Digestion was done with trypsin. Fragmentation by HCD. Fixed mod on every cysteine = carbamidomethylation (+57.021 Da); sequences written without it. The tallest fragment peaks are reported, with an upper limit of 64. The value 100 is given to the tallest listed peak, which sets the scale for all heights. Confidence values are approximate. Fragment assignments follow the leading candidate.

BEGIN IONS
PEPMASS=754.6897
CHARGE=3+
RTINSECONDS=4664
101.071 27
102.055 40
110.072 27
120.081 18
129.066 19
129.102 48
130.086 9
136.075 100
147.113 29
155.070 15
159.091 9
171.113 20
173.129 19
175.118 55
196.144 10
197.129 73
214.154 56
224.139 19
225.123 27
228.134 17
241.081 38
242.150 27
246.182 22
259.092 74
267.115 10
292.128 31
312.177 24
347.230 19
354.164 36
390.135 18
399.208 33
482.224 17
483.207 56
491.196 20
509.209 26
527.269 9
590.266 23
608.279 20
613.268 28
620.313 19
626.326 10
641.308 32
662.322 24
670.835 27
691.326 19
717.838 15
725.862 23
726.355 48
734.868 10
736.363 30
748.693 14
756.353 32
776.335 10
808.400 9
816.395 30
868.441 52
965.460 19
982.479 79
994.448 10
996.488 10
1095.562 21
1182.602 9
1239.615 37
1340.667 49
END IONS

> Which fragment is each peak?
175.12 is y1 +R, 312.18 is y2 +H, 399.21 is y3 +S, 527.27 is y4 +Q, 641.31 is y5 +N, 868.44 is y7 +LN, 982.48 is y8 +N, 1095.56 is y9 +L, 1182.60 is y10 +S, 1239.62 is y11 +G, 620.31 is y11^2, 1340.67 is y12 +T, 670.84 is y12^2, 734.87 is y13^2 +Q, 816.40 is y14^2 +Y, 242.15 is b2 +QL, 965.46 is y8-17, 662.32 is y12-17^2, 725.86 is y13-18^2, 726.36 is y13-17^2, 224.14 is b2-18, 225.12 is b2-17, 354.16 is b3-17, 482.22 is b4-18, 483.21 is b4-17, 613.27 is b5-18, 776.34 is b6-18, 101.07 is a1, 214.15 is a2, 748.69 is p-18^3, 228.13 is int. LN, 241.08 is int. EE-18, 259.09 is int. EE, 292.13 is int. YQ, 390.14 is int. EEM, 102.06 is immonium E, 110.07 is immonium H, 136.08 is immonium Y

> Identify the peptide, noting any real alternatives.
QLEEMYQTGSLNLNNQSHR, probability 99%